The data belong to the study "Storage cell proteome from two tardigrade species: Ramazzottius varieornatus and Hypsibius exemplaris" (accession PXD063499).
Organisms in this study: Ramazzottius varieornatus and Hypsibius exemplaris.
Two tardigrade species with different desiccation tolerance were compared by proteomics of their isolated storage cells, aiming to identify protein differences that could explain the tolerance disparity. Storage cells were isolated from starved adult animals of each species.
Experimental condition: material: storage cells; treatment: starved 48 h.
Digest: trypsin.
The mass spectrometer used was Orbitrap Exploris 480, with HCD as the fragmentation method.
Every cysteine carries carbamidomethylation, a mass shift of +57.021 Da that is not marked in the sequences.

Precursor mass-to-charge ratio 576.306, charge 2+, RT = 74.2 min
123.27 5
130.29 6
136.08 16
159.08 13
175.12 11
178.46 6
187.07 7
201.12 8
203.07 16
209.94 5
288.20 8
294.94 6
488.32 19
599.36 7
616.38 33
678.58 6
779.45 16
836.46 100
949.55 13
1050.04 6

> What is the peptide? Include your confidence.
SDIGYQSILR
Confidence: 99%
Alternatives: nothing close

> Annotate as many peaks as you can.
136.08 Y immonium
175.12 y1
201.12 internal SI
203.07 b2
288.20 y2
488.32 y4
616.38 y5
779.45 y6
836.46 y7
949.55 y8

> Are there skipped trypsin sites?
No site was missed.

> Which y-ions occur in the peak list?
y1, y2, y4, y5, y6, y7 and y8.